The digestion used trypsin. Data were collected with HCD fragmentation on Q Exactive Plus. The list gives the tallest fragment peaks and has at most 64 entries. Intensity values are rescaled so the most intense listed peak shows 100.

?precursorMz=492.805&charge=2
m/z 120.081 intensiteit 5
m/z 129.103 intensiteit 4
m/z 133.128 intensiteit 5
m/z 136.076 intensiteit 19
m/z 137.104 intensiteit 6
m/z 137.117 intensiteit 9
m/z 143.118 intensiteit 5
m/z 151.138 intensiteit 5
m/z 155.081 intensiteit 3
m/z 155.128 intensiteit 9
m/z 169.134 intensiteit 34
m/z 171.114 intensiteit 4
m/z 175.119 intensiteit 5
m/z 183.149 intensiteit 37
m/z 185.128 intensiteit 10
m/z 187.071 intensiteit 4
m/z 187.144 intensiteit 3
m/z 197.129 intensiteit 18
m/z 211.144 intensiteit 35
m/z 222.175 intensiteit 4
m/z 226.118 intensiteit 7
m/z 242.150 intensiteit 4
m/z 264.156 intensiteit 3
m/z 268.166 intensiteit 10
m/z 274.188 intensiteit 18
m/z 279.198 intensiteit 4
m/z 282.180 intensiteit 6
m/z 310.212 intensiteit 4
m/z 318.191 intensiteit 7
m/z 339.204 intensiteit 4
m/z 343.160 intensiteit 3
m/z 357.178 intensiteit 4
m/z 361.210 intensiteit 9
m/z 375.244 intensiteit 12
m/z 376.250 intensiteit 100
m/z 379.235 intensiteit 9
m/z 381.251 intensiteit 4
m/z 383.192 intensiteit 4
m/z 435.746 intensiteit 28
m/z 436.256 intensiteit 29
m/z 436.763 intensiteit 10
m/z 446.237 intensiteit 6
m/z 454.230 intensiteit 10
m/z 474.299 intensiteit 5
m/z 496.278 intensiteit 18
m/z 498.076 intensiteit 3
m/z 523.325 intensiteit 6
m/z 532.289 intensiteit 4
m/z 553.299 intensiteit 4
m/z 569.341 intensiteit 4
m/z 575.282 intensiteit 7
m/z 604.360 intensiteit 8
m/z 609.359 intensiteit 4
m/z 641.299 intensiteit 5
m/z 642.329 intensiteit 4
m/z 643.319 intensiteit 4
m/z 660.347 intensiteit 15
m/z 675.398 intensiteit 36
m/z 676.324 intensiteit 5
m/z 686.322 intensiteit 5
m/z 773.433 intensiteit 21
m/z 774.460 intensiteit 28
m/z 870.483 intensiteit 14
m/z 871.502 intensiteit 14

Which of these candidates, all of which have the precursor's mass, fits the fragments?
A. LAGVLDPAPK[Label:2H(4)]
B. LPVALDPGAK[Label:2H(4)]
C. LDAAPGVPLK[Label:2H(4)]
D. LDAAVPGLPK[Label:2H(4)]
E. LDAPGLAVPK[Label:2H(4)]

B = LPVALDPGAK[Label:2H(4)].

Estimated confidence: 99%
Peak labels: 133.128 (y1-H2O); 143.118 (int(VA-CO)); 151.138 (y1); 155.081 (int(PG)); 169.134 (int(PV-CO)); 171.114 (int(VA)); 183.149 (a2); 185.128 (int(AL)); 197.129 (int(PV)); 211.144 (b2); 222.175 (y2); 226.118 (int(PGA)); 268.166 (int(PVA)); 279.198 (y3); 310.212 (b3); 376.250 (y4); 381.251 (b4); 383.192 (int(LDPG)); 496.278 (int(PVALD)); 604.360 (y6); 609.359 (b6); 675.398 (y7); 774.460 (y8)